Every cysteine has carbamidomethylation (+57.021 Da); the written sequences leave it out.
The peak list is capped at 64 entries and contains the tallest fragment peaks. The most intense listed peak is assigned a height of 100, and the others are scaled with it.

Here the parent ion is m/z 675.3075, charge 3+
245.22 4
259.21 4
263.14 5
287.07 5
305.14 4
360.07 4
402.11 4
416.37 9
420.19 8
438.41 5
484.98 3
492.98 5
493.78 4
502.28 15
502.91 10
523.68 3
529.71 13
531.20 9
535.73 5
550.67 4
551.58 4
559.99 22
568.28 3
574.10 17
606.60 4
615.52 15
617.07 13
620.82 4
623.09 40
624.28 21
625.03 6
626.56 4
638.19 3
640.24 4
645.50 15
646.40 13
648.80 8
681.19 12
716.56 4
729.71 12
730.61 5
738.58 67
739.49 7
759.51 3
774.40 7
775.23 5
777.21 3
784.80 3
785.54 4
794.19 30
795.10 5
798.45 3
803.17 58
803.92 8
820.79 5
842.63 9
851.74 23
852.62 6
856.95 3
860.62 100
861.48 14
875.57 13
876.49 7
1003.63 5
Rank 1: [Formyl]-EFDEDLEDKTENDKIR [moderate]
Peak annotations:
m/z 860.62: y14++
m/z 738.58: y12++
m/z 803.17: y13++
m/z 623.09: y15+++
m/z 794.19: y13-H2O++
m/z 559.99: y9++
m/z 502.28: y8++ or b8-H2O++
m/z 645.50: y5
m/z 615.52: y10-H2O++
m/z 875.57: y7
m/z 681.19: y11++
m/z 416.37: y3
m/z 531.20: b4-H2O
m/z 420.19: b3
m/z 774.40: y6
m/z 876.49: y7 isotope
m/z 1003.63: y8
m/z 305.14: b2

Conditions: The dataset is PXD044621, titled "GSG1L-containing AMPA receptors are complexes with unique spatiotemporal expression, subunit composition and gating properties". Species of origin: Rattus norvegicus. Affinity purification from solubilized rat brain membranes; SDS-PAGE, silver stain, lanes cut in two, in-gel trypsin digestion; nano-LC C18 reversed phase, Orbitrap Elite, positive ESI, CID top-10 data-dependent acquisition. Sample conditions: material: brain membranes; extract: affinity purified protein complexes, in-gel tryptic digest. Digestion: trypsin. The mass spectrometer used for acquisition was LTQ Orbitrap Elite. Low-resolution MS/MS; allow 0.5 m/z on fragment masses.